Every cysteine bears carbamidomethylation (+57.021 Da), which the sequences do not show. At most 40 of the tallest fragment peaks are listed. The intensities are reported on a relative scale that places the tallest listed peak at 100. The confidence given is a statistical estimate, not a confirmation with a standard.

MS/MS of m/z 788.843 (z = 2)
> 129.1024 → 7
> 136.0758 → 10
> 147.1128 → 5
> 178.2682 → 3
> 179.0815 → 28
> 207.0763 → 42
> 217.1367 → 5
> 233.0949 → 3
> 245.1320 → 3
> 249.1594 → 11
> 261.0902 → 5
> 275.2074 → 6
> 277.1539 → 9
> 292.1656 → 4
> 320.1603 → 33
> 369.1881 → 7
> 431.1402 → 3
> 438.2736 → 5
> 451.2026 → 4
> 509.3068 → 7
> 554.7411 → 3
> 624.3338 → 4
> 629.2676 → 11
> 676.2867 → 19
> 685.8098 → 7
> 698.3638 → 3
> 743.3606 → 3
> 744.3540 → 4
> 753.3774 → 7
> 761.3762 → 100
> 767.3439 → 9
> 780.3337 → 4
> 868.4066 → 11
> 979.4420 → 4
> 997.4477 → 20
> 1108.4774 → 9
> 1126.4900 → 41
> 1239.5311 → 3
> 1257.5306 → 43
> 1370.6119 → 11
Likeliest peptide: [Carbamyl]-YLMEEDEDAYKK
Confidence: 0.80
Next best: anything else - 0.20
Explained peaks:
m/z 1257.5306: y10
m/z 207.0763: b1
m/z 1126.4900: y9
m/z 320.1603: b2
m/z 179.0815: a1
m/z 997.4477: y8
m/z 868.4066: y7
m/z 629.2676: y10^2
m/z 1370.6119: y11
m/z 136.0758: imm Y
m/z 1108.4774: y9-H2O
m/z 685.8098: y11^2
m/z 509.3068: y4
m/z 129.1024: y1-H2O
m/z 753.3774: y6
m/z 275.2074: y2
m/z 261.0902: int ME
m/z 217.1367: int LM-CO
m/z 147.1128: y1
m/z 438.2736: y3
m/z 780.3337: precursor-NH3^2
m/z 979.4420: y8-H2O
m/z 451.2026: b3
m/z 624.3338: y5
m/z 292.1656: a2
m/z 554.7411: y9-H2O^2
m/z 245.1320: int LM
m/z 233.0949: int ME-CO
m/z 431.1402: int DEDA

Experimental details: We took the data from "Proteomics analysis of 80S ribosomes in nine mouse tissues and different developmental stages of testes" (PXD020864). The sample is from Mus musculus. Sample details: material: kidney; time: adult; extract: 80S ribosome (monosome) proteins. Digestion protease: trypsin. The peptide ions were fragmented by HCD; the mass spectrometer was Orbitrap Fusion Lumos.